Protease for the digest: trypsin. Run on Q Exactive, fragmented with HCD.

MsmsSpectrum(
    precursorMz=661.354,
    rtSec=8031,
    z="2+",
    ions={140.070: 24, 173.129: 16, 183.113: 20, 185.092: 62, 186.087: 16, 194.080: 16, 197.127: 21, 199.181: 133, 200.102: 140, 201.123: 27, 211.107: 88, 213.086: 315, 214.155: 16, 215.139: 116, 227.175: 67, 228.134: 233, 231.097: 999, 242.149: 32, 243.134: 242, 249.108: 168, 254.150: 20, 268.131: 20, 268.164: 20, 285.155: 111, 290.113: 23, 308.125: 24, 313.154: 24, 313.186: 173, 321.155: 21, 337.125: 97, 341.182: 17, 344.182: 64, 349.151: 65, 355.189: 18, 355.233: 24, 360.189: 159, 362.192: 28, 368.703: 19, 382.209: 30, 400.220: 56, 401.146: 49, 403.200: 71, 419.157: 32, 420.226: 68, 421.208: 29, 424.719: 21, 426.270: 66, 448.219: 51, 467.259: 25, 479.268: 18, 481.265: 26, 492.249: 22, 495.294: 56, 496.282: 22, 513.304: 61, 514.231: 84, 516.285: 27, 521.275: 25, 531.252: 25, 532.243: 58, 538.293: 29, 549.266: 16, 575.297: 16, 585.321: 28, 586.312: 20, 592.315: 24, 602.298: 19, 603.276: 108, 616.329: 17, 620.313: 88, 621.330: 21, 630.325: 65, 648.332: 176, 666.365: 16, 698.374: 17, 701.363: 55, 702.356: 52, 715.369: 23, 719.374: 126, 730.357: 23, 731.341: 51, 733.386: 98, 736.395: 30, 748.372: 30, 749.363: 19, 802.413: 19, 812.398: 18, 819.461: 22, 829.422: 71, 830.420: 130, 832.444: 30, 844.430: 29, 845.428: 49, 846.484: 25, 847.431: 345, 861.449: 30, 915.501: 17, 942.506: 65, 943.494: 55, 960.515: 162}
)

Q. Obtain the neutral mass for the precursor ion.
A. It is 1320.693 Da, since (m/z − 1.00728) × 2 gives that value.

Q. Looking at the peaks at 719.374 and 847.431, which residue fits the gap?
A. A difference of 128.057 is observed; it matches glutamine (Q), residue mass 128.059.

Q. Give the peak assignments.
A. {"249.108": "y2", "362.192": "y3", "228.134": "b2", "285.155": "b3", "448.219": "b4", "648.332": "b6", "719.374": "b7", "847.431": "b8", "960.515": "b9", "231.097": "y2-H2O", "344.182": "y3-H2O", "585.321": "y5-H2O", "586.312": "y5-NH3", "211.107": "b2-NH3", "268.131": "b3-NH3", "630.325": "b6-H2O", "701.363": "b7-H2O", "829.422": "b8-H2O", "942.506": "b9-H2O", "943.494": "b9-NH3", "420.226": "a4", "173.129": "internal SL-CO", "183.113": "internal SL-H2O", "186.087": "internal QG", "199.181": "internal LI-CO", "200.102": "internal AQ", "201.123": "internal SL", "214.155": "internal QL-CO", "215.139": "internal IE-CO", "227.175": "internal LI", "242.149": "internal QL", "243.134": "internal IE", "290.113": "internal GYS-H2O", "308.125": "internal GYS", "313.186": "internal LAQ", "349.151": "internal QGY", "355.233": "internal QLI", "400.220": "internal SLAQ", "421.208": "internal GYSL", "426.270": "internal LAQL"}

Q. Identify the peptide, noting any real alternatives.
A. VQGYSLAQLIET, 99%